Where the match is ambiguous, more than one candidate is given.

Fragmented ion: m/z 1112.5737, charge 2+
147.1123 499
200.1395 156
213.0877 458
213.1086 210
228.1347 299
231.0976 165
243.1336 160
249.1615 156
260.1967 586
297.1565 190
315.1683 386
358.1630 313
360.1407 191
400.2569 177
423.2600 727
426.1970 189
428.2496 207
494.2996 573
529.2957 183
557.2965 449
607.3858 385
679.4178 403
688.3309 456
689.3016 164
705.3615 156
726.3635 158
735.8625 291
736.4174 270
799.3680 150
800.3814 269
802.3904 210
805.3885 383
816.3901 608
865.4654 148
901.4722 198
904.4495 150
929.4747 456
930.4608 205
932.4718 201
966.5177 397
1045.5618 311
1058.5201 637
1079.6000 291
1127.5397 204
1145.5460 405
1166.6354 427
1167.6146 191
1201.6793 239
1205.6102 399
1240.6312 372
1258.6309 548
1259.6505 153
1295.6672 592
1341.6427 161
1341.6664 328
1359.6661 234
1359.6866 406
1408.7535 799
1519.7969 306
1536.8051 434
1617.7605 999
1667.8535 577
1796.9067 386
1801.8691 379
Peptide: KADLEMQIESLTEELAYLK
Est. probability: 0.99
Modified residues: none
Chemical formula: C98H162N22O34S
Error: -0.7 ppm
Intensity explained: 78%
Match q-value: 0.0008
Protein match: Keratin, type I cytoskeletal 10 (KRT10, P13645)
Location: 266-284
Neutral mass: 2223.133 Da
Annotation: y1 = 147.1123; y2 = 260.1967; y3 = 423.2600; y4 = 494.2996; y5 = 607.3858; y6 = 736.4174; y7 = 865.4654; y8 = 966.5177; y9 = 1079.6000; y10 = 1166.6354; y11 = 1295.6672; y12 = 1408.7535; y13 = 1536.8051; y14 = 1667.8535; y15 = 1796.9067; b2 = 200.1395; b3 = 315.1683; b4 = 428.2496; b5 = 557.2965; b6 = 688.3309; b7 = 816.3901; b8 = 929.4747; b9 = 1058.5201; b10 = 1145.5460; b11 = 1258.6309; b12 = 1359.6866; b14 = 1617.7605; b16 = 1801.8691; y13-NH3 = 1519.7969; b3-H2O = 297.1565; b7-NH3 = 799.3680; b10-H2O = 1127.5397; b11-H2O = 1240.6312; b12-H2O = 1341.6664; b13-H2O++ = 735.8625; b14-H2O++ = 800.3814; a4 = 400.2569; a5 = 529.2957; int(TE-H2O) = 213.0877; int(TE) = 231.0976; int(LE) = 243.1336; int(DLE) = 358.1630; int(TEE) = 360.1407

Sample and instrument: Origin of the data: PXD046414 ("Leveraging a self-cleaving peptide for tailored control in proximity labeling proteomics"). Source organism: Homo sapiens. Conditions of this sample: material: cells; extract: streptavidin pull-down of biotinylated proteins. The protease used was trypsin. These spectra were measured on Q Exactive HF. Peaks come from MaxQuant's processed lists, in which most multiply charged fragments are given as 1+.